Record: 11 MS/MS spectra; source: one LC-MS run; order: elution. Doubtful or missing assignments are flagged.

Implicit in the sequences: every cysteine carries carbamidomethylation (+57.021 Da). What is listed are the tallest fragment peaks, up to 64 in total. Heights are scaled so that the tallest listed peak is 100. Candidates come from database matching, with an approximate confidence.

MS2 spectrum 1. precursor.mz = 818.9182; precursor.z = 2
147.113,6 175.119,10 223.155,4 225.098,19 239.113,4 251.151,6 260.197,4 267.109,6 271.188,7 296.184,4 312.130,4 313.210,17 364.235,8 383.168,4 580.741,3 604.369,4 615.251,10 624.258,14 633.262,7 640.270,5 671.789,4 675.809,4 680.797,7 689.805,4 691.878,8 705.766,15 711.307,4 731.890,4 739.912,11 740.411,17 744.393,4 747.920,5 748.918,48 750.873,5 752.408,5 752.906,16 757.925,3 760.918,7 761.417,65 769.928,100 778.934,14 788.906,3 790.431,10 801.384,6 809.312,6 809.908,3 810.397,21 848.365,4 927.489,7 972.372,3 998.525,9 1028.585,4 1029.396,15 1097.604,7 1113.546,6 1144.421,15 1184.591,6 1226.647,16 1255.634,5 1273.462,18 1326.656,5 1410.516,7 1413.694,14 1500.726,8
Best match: RRES[Phospho]QTALVVNQR
Certainty: 0.85
Other possibilities: RRESQT[Phospho]ALVVNQR (confidence 0.05)
The peaks do not settle the modification site.
Calculated monoisotopic mass: 1635.8206 Da
Mass error: +0.8 ppm
Share of listed intensity explained: 28%
Protein's organism: Mus musculus
Neutral mass: 1635.822 Da
Order taken from the database: E3-S4, Q5-Q12
Peaks accounted for (top candidate): 769.928 -> parent-H3PO4++; 810.397 -> parent-NH3++; 313.210 -> b2+; 1226.647 -> y11-H3PO4+; 175.119 -> y1+; 691.878 -> y12-H3PO4++; 1097.604 -> y10-H3PO4+; 1028.585 -> y9+; 296.184 -> b2-NH3+; 809.908 -> parent-H2O++
Probably mixed in: IIHEDGYSEEECR, 2+, precursor 818.85. Ions: 364.235 -> b3+; 809.312 -> y6+; 972.372 -> y7+; 1029.396 -> y8+; 1144.421 -> y9+; 1273.462 -> y10+; 1410.516 -> y11+

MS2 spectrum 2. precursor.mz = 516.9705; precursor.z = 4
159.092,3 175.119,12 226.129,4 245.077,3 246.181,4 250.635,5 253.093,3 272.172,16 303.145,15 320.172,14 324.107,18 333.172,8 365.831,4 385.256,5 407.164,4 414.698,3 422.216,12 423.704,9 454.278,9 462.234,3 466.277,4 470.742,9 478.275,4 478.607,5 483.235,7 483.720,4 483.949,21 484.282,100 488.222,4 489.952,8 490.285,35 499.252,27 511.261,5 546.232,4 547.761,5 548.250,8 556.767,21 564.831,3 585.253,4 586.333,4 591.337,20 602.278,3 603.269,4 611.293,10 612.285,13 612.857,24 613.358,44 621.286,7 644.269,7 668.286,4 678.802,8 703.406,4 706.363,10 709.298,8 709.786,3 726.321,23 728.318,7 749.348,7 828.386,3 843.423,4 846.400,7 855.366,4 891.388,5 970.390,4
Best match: YRYQDEDGPHDHS[Phospho]LPR
Certainty: 0.99
Calculated monoisotopic mass: 2063.8487 Da
Mass error: +2.0 ppm
Share of listed intensity explained: 38%
Protein's organism: Mus musculus
Neutral mass: 2063.853 Da
Order taken from the database: Y1-R2, G8-S13
Peaks accounted for: 499.252 -> y9-H3PO4++; 726.321 -> b5+; 556.767 -> y10-H3PO4++; 591.337 -> y5-H3PO4+; 272.172 -> y2+; 303.145 -> b2-NH3+; 320.172 -> b2+; 422.216 -> y7-H3PO4++; 175.119 -> y1+; 611.293 -> b4+; 706.363 -> y6-H3PO4+; 454.278 -> y4-H3PO4+; 470.742 -> y8-H3PO4++; 709.298 -> b5-NH3+; 678.802 -> y12-H3PO4++; 621.286 -> y11-H3PO4++; 483.235 -> b3+; 385.256 -> y3+; 843.423 -> y7-H3PO4+; 365.831 -> y9+++; 970.390 -> b7+; 407.164 -> internal DGPH; 855.366 -> b6+

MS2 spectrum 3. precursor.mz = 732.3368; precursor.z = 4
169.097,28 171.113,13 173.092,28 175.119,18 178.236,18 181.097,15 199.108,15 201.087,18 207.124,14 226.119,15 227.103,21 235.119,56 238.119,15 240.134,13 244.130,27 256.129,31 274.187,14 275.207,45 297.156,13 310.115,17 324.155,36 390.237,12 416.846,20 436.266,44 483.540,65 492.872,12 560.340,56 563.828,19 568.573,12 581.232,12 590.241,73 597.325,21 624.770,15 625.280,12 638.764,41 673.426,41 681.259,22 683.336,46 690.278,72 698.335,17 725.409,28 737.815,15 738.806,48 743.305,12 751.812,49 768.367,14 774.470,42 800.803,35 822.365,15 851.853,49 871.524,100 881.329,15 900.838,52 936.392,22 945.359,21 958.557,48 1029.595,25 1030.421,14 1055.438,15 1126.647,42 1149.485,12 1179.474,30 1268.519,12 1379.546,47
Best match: AEPHSEDDSRDAS[Phospho]PPEPASPTIGLDKK
Certainty: 0.80
Other possibilities: AEPHSEDDS[Phospho]RDASPPEPASPTIGLDKK (confidence 0.15)
The peaks do not settle the modification site.
Protein's organism: Mus musculus
Neutral mass: 2925.318 Da
Peaks accounted for (top candidate): 871.524 -> y8+; 690.278 -> b13-H3PO4++; 235.119 -> internal PH; 560.340 -> y5+; 900.838 -> b16++; 851.853 -> b16-H3PO4++; 958.557 -> y9+; 738.806 -> b14-H3PO4++; 1379.546 -> b13-H3PO4+; 275.207 -> y2+; 436.266 -> y8++; 1126.647 -> y11+; 774.470 -> y7+; 673.426 -> y6+; 324.155 -> internal PPE; 256.129 -> internal PAS; 169.097 -> internal PA; 173.092 -> a2+; 244.130 -> internal DK; 1029.595 -> y10+; 227.103 -> internal EP; 597.325 -> internal PTIGLD; 563.828 -> y11++; 201.087 -> b2+; 238.119 -> internal PAS-H2O; 881.329 -> b8+; 199.108 -> internal PT; 181.097 -> internal PT-H2O; 207.124 -> internal PH-CO; 171.113 -> internal IG; 390.237 -> y3+

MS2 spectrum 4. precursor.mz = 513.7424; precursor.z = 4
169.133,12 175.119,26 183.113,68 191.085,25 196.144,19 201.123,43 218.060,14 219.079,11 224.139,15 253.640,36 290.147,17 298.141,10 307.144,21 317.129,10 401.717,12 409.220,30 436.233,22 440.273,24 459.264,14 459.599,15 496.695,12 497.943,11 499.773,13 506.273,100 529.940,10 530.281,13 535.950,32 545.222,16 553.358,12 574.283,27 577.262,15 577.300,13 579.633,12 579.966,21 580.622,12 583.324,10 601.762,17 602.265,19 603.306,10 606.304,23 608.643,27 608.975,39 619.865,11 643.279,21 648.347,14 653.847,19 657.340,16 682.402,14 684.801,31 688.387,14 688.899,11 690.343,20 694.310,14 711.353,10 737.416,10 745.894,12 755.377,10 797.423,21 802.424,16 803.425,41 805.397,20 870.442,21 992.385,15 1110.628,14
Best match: DNHSQADHSPLTTAAPFSR
Certainty: 0.90
Calculated monoisotopic mass: 2050.9457 Da
Mass error: -2.5 ppm
Share of listed intensity explained: 24%
Neutral mass: 2050.940 Da
Order taken from the database: D1-S9, F17-S18
Peaks accounted for: 506.273 -> y4+; 253.640 -> y4++; 409.220 -> y3+; 175.119 -> y1+; 643.279 -> b12-H2O++; 602.265 -> b11++ M+1; 601.762 -> b11++; 545.222 -> b10++; 992.385 -> b9+; 648.347 -> y6+; 496.695 -> b9++

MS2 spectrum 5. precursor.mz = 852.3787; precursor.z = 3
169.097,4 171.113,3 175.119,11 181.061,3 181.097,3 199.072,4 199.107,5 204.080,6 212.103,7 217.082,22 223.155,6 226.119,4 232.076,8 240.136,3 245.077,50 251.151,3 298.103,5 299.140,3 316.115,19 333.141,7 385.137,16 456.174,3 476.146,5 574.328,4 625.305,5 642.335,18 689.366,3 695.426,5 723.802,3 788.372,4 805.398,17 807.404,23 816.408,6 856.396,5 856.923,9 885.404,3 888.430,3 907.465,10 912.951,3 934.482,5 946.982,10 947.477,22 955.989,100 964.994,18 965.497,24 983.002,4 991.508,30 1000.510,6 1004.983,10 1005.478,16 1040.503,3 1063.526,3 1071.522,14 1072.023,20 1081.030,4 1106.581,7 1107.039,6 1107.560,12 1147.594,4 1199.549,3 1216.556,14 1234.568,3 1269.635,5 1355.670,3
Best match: DEACAPTVGALRPCAT[Phospho]YPQQNR
Certainty: 0.95
Calculated monoisotopic mass: 2554.1094 Da
Mass error: +1.9 ppm
Share of listed intensity explained: 66%
Protein's organism: Mus musculus
Neutral mass: 2554.114 Da
Order taken from the database: D1-E2, P6-V8, G9-T16, P18-N21
Peaks accounted for: 955.989 -> y17-H3PO4++; 245.077 -> b2+; 991.508 -> y18-H3PO4++; 807.404 -> y14-H3PO4++; 217.082 -> a2+; 1072.023 -> y19-H3PO4++ M+1; 316.115 -> b3+; 642.335 -> y5+; 805.398 -> y6+; 1005.478 -> y17++ M+1; 1216.556 -> y10-H3PO4+; 1071.522 -> y19-H3PO4++; 175.119 -> y1+; 907.465 -> y16-H3PO4++; 1004.983 -> y17++; 232.076 -> internal AC; 1107.039 -> y20-H3PO4++; 204.080 -> internal AC-CO; 298.103 -> b3-H2O+; 856.396 -> y14++; 199.107 -> internal PT; 476.146 -> b4+; 625.305 -> y5-NH3+; 169.097 -> internal AP; 226.119 -> internal PQ; 788.372 -> y6-NH3+; 181.097 -> internal PT-H2O; 1040.503 -> y18++; 171.113 -> internal PT-CO; 888.430 -> y7-H3PO4+

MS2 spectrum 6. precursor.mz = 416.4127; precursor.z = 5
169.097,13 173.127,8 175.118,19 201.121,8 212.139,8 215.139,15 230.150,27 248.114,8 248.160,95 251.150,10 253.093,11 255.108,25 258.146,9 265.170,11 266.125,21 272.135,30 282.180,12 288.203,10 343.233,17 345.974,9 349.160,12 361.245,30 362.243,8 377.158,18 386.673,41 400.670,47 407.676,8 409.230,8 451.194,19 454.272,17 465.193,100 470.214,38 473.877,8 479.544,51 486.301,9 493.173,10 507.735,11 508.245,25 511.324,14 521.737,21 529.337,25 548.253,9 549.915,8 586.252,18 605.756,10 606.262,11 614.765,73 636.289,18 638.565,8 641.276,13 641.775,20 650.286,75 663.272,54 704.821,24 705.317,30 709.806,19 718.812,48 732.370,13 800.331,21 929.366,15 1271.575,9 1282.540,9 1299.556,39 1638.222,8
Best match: DRFEDHEIEGAHLPALTK
Certainty: 0.99
Calculated monoisotopic mass: 2077.0229 Da
Mass error: +2.0 ppm
Share of listed intensity explained: 71%
Protein's organism: Mus musculus
Neutral mass: 2077.027 Da
Order taken from the database: D1-R2, F3-D5, P14-A15, T17-K18
Peaks accounted for: 465.193 -> b7++; 248.160 -> y2+; 650.286 -> b11++; 614.765 -> b10++; 663.272 -> b5+; 479.544 -> b12+++; 718.812 -> b12++; 400.670 -> b6++; 1299.556 -> b11+; 272.135 -> b2+; 361.245 -> y3+; 230.150 -> y2-H2O+; 529.337 -> y5+; 255.108 -> b2-NH3+; 521.737 -> b8++; 800.331 -> b6+; 266.125 -> internal GAH; 641.775 -> b11-NH3++; 709.806 -> b12-H2O++; 586.252 -> b9++; 454.272 -> y9++; 343.233 -> y3-H2O+; 215.139 -> internal LT; 929.366 -> b7+; 511.324 -> y5-H2O+; 641.276 -> b11-H2O++; 169.097 -> internal PA; 282.180 -> internal LPA; 253.093 -> internal DH; 265.170 -> y5++; 606.262 -> b10-H2O++ M+1; 251.150 -> internal HL; 605.756 -> b10-H2O++; 1282.540 -> b11-NH3+

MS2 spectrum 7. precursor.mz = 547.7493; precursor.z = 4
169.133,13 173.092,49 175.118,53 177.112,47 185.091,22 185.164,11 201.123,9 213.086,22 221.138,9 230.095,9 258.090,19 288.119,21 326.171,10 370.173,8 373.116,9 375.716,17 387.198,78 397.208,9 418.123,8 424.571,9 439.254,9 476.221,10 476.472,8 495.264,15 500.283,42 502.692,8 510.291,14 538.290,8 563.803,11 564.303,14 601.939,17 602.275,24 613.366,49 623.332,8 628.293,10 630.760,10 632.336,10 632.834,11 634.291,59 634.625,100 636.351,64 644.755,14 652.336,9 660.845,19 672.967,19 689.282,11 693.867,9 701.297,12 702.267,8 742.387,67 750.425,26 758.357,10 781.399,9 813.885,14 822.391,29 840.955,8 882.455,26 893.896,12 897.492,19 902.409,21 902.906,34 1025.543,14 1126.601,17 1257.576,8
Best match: TADPCCYGHTQFHLIPDR
Certainty: 0.99
Calculated monoisotopic mass: 2186.9626 Da
Mass error: +2.5 ppm
Share of listed intensity explained: 66%
Protein's organism: Mus musculus
Neutral mass: 2186.968 Da
Order taken from the database: T1-A2, C6-Y7, P16-D17
Peaks accounted for: 634.625 -> y15+++ M+1; 387.198 -> y3+; 634.291 -> y15+++; 175.118 -> y1+; 173.092 -> b2+; 613.366 -> y5+; 500.283 -> y4+; 902.906 -> y14++ M+1; 822.391 -> y13++; 750.425 -> y6+; 602.275 -> y14+++ M+1; 185.091 -> internal DP-CO; 213.086 -> internal DP; 288.119 -> b3+; 902.409 -> y14++; 660.845 -> y11++; 897.492 -> y7+; 258.090 -> internal PC; 601.939 -> y14+++; 375.716 -> y6++; 1126.601 -> y9+; 1025.543 -> y8+; 564.303 -> y9++ M+1; 813.885 -> y13-NH3++; 893.896 -> y14-NH3++; 632.834 -> y10++ M+1; 563.803 -> y9++; 632.336 -> y10++; 326.171 -> internal IPD; 230.095 -> internal PC-CO; 439.254 -> internal LIPD; 373.116 -> internal DPC; 652.336 -> y11-NH3++; 370.173 -> y3-NH3+; 623.332 -> y10-H2O++; 418.123 -> internal PCC

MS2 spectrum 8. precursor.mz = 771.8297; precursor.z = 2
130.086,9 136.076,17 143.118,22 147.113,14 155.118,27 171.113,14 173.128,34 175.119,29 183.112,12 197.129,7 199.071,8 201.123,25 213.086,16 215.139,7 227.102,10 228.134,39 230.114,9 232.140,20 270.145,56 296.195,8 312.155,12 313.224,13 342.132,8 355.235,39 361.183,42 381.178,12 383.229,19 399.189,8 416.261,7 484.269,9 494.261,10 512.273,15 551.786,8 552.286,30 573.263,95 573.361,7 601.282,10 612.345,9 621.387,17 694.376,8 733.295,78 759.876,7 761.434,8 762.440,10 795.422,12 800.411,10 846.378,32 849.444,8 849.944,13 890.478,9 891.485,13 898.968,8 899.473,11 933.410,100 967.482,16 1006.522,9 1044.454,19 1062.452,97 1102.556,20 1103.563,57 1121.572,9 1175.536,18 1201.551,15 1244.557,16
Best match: SLS[Phospho]IESLCPDEGR
Certainty: 0.98
Calculated monoisotopic mass: 1541.6433 Da
Mass error: +1.0 ppm
Share of listed intensity explained: 53%
Protein's organism: Mus musculus
Neutral mass: 1541.645 Da
Order taken from the database: S1-L2, P9-D10
Peaks accounted for: 933.410 -> y8+; 1062.452 -> y9+; 573.263 -> y5+; 733.295 -> y6+; 270.145 -> b3-H3PO4+; 361.183 -> y3+; 173.128 -> a2+; 846.378 -> y7+; 175.119 -> y1+; 201.123 -> b2+; 232.140 -> y2+; 383.229 -> b4-H3PO4+; 1175.536 -> y10+; 213.086 -> internal PD; 1244.557 -> y11-H3PO4+; 512.273 -> b5-H3PO4+; 183.112 -> b2-H2O+; 342.132 -> internal PDE

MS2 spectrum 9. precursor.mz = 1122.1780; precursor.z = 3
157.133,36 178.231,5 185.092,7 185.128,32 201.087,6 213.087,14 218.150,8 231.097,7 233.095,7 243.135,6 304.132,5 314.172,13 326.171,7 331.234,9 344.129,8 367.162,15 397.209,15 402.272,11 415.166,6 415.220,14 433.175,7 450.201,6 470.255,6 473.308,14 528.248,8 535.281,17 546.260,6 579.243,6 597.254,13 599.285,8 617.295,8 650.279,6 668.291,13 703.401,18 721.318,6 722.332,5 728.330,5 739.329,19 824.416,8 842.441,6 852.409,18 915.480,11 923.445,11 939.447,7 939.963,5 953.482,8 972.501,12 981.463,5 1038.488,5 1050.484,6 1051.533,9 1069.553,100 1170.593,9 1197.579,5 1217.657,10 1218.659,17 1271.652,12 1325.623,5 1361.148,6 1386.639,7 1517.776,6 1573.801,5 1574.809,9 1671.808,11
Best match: ALETMAEQTTDVVHS[Phospho]PSTDTTPGPDTEAALAK
Certainty: 0.90
Calculated monoisotopic mass: 3363.5065 Da
Mass error: +1.7 ppm
Share of listed intensity explained: 69%
Protein's organism: Mus musculus
Neutral mass: 3363.512 Da
Order taken from the database: A1-L2, E7-S15, P16-D19, P24-D25, T26-E27, A31-K32
Peaks accounted for: 1069.553 -> y11+; 157.133 -> a2+; 185.128 -> b2+; 703.401 -> y7+; 535.281 -> y11++; 397.209 -> b4-H2O+; 367.162 -> internal PGPD; 473.308 -> y5+; 213.087 -> internal PD; 415.220 -> b4+; 314.172 -> b3+; 597.254 -> internal PGPDTE; 972.501 -> y10+; 1271.652 -> y13+; 915.480 -> y9+; 402.272 -> y4+; 1671.808 -> y17+; 331.234 -> y3+; 1170.593 -> y12+; 1051.533 -> y11-H2O+; 599.285 -> b6-H2O+; 617.295 -> b6+; 218.150 -> y2+; 528.248 -> b5-H2O+; 231.097 -> internal ET; 433.175 -> internal ETMA; 233.095 -> internal TM; 939.447 -> y19-H3PO4++; 185.092 -> internal PS; 546.260 -> b5+; 201.087 -> internal AE; 1361.148 -> y27-H3PO4++; 243.135 -> internal LE; 728.330 -> b7-H2O+; 1325.623 -> y26-H3PO4++; 304.132 -> internal TMA

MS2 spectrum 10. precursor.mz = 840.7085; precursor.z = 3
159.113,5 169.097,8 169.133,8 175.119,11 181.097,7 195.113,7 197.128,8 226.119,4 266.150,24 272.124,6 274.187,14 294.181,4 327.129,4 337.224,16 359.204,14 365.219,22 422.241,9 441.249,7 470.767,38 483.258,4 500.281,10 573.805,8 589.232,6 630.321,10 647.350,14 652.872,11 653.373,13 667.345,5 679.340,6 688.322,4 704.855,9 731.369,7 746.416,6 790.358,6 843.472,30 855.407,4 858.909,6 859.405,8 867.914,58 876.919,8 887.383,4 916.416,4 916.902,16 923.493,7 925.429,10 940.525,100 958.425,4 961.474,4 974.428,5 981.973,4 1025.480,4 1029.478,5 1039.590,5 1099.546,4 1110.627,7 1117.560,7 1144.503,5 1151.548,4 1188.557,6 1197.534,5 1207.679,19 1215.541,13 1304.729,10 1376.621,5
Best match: VGDTSLDPNDFDFTVTGRGS[Phospho]PSR
Certainty: 0.75
Other possibilities: VGDTSLDPNDFDFT[Phospho]VTGRGSPSR (confidence 0.10); VGDTSLDPNDFDFTVT[Phospho]GRGSPSR (confidence 0.05)
The peaks do not settle the modification site.
Protein's organism: Mus musculus
Neutral mass: 2519.104 Da
Peaks accounted for (top candidate): 867.914 -> y16-H3PO4++; 916.902 -> y16++; 359.204 -> y3+; 175.119 -> y1+; 925.429 -> y17-H3PO4++; 704.855 -> y13-H3PO4++; 573.805 -> y11-H3PO4++; 272.124 -> b3+; 327.129 -> internal DPN; 1025.480 -> y19-H3PO4++; 688.322 -> b7+; 981.973 -> y18-H3PO4++

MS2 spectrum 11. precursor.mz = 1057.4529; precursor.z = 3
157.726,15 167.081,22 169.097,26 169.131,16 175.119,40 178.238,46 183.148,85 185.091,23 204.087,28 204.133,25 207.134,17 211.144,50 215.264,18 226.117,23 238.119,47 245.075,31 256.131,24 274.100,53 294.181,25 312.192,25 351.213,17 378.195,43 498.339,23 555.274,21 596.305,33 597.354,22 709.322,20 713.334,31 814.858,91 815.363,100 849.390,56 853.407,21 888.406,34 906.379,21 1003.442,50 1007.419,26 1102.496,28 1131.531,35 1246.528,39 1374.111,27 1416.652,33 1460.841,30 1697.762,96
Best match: ASPITNDGEDEFVPS[Phospho]DGLDKDEYAFSSGK
Certainty: 0.90
Calculated monoisotopic mass: 3169.3289 Da
Mass error: +2.5 ppm
Share of listed intensity explained: 34%
Protein's organism: Mus musculus
Neutral mass: 3169.337 Da
Order taken from the database: A1-P3, I4-D16, G17-D19, E22-Y23, A24-F25, G28-K29
Peaks accounted for: 1697.762 -> y16-H3PO4+; 849.390 -> y16-H3PO4++; 1003.442 -> y9+; 238.119 -> b3-H2O+; 378.195 -> y4+; 1131.531 -> y10+; 888.406 -> y8+; 1416.652 -> y13+; 596.305 -> y6+; 204.133 -> y2+; 312.192 -> internal PIT; 294.181 -> internal PIT-H2O; 256.131 -> b3+

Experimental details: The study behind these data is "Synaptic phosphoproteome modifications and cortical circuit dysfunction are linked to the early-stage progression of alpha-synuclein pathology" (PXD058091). The sample is from Mus musculus. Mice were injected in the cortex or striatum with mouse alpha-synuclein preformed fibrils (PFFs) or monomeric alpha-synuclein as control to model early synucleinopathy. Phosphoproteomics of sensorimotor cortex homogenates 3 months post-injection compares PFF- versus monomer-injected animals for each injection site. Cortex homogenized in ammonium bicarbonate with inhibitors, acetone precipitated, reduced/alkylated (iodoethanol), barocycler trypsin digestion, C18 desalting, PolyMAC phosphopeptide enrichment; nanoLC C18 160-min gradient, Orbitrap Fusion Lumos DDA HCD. Sample details: strain: C57; material: sensorimotor cortex homogenate; treatment: alpha-synuclein preformed fibrils; time: 3 months post-injection; extract: phosphopeptide enrichment (PolyMAC). Proteolysis was carried out with trypsin. Setup: Orbitrap Fusion Lumos, HCD.